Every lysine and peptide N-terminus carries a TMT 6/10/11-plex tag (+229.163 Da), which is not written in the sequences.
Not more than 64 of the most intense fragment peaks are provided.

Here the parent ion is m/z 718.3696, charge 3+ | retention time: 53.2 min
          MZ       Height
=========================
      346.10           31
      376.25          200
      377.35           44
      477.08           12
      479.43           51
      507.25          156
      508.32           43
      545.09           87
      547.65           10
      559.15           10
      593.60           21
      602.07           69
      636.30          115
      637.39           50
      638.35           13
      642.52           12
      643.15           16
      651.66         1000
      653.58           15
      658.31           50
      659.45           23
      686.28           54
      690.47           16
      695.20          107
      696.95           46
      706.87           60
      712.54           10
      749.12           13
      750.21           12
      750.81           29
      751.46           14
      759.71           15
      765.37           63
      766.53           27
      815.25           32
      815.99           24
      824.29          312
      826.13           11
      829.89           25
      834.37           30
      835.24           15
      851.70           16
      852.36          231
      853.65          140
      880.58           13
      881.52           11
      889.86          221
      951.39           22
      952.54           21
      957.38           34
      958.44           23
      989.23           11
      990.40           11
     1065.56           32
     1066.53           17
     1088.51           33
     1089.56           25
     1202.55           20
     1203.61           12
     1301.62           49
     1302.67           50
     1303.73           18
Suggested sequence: SLDIGNQMNVSEEMK
P(correct): 0.99
Monoisotopic mass: 2152.0910 Da
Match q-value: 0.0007
From protein: SCY1-like protein 2 (SCYL2, Q6P3W7)
Position in protein: 622-636
Organism: Homo sapiens
Measured neutral mass: 2152.087 Da
Stretches of unproven order: S1-I4, G5-Q7
Assignments: 376.25: y1; 377.35: y1 13C; 479.43: b7^2; 507.25: y2; 508.32: y2 13C; 545.09: b8^2 or b3; 636.30: y3; 637.39: y3 13C; 651.66: b10^2; 658.31: b4; 659.45: b4 13C; 695.20: b11^2; 765.37: y4; 766.53: y4 13C; 824.29: b13^2; 834.37: y5-18; 835.24: y5-18 13C; 852.36: y5; 853.65: y13-18^2 or y13-17^2; 889.86: b14^2; 951.39: y6; 957.38: b7; 958.44: b7 13C; 1065.56: y7; 1066.53: y7 13C; 1088.51: b8; 1089.56: b8 13C; 1202.55: b9; 1203.61: b9 13C; 1301.62: b10; 1302.67: b10 13C

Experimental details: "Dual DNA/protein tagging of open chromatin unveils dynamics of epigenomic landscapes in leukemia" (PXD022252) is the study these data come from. Species: Homo sapiens. The sample: material: nuclear lysate; extract: streptavidin enrichment of biotin-tagged chromatin proteins. The digesting enzyme was trypsin. Which instrument and fragmentation? LTQ Orbitrap and CID. Fragment tolerance: 0.5 m/z.